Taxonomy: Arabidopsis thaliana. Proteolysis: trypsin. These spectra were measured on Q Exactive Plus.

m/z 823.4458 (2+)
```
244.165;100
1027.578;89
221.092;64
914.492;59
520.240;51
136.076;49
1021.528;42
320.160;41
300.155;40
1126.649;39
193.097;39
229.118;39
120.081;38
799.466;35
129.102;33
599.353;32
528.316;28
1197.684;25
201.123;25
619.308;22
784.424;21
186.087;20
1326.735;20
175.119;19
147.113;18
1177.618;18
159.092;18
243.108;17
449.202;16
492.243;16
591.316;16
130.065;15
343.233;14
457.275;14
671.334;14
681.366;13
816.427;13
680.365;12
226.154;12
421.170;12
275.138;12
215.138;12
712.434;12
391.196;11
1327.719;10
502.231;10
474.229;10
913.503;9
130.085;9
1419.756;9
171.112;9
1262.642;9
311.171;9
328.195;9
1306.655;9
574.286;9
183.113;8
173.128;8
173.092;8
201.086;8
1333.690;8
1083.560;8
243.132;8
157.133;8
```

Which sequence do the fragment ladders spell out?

Neutral mass 1644.877 Da (precursor m/z 823.4458, 2+).

Start at 19.018 (water plus a proton) and follow the y series from the C-terminus:
y1 147.113: +128.095 = K
y2 244.165: +97.052 = P
y3 343.233: +99.068 = V
y4 457.275: +114.042 = N
y5 528.316: +71.041 = A
y6 599.353: +71.037 = A
y7 712.434: +113.081 = L/I
y8 799.466: +87.032 = S
y9 914.492: +115.026 = maybe D
y10 1027.578: +113.086 = L/I
y11 1126.649: +99.071 = V
y12 1197.684: +71.035 = A
y13 1326.735: +129.051 = E
Whole peptide (MH+) minus the last y ion: 319.15 = a gap consistent with R + Y

Reading from the N-terminal end, the b series starts at a proton (1.007):
b2 221.092: +220.085 = a gap consistent with G + Y
b3 320.160: +99.068 = V
b4 449.202: +129.042 = E
b5 520.240: +71.038 = A
b6 619.308: +99.068 = V

The steps fix {220.085}VEAVL{115.026}SLAANVPK, where a mass stands for residues that they leave open. Mass does not tell L from I, so L stands for either.

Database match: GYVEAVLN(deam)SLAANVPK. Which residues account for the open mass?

220.085 Da is GY, whose residues add up to 220.085.
115.026 Da is N(deam), whose residues add up to 115.027.
Its calculated mass is 1644.872 Da, and the precursor gives 1644.877.

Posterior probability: 99%
Peak assignments: 147.113 y1, 244.165 y2, 343.233 y3, 457.275 y4, 528.316 y5, 599.353 y6, 712.434 y7, 799.466 y8, 914.492 y9, 1027.578 y10, 1126.649 y11, 1197.684 y12, 1326.735 y13, 221.092 b2, 320.160 b3, 449.202 b4, 520.240 b5, 619.308 b6, 129.102 y1-18, 130.085 y1-17, 226.154 y2-18, 502.231 b5-18, 193.097 a2, 492.243 a5, 591.316 a6, 171.112 AV internal, 173.092 EA-28 internal, 173.128 SL-28 internal, 183.113 SL-18 internal, 186.087 AN internal, 201.086 EA internal, 201.123 SL internal, 229.118 VE internal, 300.155 VEA internal, 311.171 NVP internal, 136.076 immonium Y